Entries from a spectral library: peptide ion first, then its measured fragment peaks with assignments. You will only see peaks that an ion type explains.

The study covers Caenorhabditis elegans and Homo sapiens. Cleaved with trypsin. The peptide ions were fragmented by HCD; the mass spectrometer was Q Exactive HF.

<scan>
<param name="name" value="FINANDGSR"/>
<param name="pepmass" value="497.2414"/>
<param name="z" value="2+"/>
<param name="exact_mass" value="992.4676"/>
<moz>86.097 87.056 88.040 112.087 120.081 158.093 175.119 186.088 228.135 233.165 261.160 319.172 375.205 417.176 434.201 531.218 548.244 619.281 716.295 733.323 829.380 846.410</moz>
<y>72 6 5 4 100 9 15 5 4 89 13 39 4 2 5 2 11 16 14 69 3 5</y>
<label>"imm L/I" "imm N" "imm D" "imm R-NH3" "imm F" "y1-NH3" "y1" "int NA" "int IN" "a2" "b2" "y3" "b3" "y4-NH3" "y4" "y5-NH3" "y5" "y6" "y7-NH3" "y7" "y8-NH3" "y8"</label>
</scan>
Assignment confidence: 0.99

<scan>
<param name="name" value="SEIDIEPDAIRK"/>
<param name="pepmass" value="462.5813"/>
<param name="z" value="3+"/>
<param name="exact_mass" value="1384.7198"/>
<moz>102.055 129.103 130.086 147.113 189.087 200.140 217.082 342.206 350.212 405.727 487.335 602.366 699.416 828.464</moz>
<y>41 75 27 69 100 40 75 11 40 31 33 13 100 20</y>
<label>"imm E" "y1-H2O" "y1-NH3" "y1" "a2" "y3-NH3++" "b2" "int IDI" "y6++" "y7-H2O++" "y4" "y5" "y6" "y7"</label>
</scan>
Assignment confidence: 0.99